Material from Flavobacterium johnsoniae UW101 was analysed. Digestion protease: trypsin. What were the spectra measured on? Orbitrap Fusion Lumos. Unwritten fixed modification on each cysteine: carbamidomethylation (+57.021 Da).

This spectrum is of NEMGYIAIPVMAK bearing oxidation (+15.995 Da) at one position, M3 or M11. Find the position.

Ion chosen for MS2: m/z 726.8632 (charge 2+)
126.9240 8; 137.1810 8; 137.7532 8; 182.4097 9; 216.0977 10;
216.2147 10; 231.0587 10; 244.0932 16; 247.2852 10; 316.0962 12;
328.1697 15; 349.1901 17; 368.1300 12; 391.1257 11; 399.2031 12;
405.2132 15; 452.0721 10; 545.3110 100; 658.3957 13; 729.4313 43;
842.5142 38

Evidence: y5 at 545.3110, y7 at 729.4313 and y8 at 842.5142. Fits M3. Does not fit M11. The modification sits at M3, so the peptide is NEM[Oxidation]GYIAIPVMAK.

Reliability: 0.99
Matched peaks:
a2	216.0977
b2	244.0932
PVM internal	328.1697
y3	349.1901
M[Oxidation]GY internal	368.1300
b3	391.1257
PVMA internal	399.2031
GYIA internal	405.2132
y5	545.3110
y6	658.3957
y7	729.4313
y8	842.5142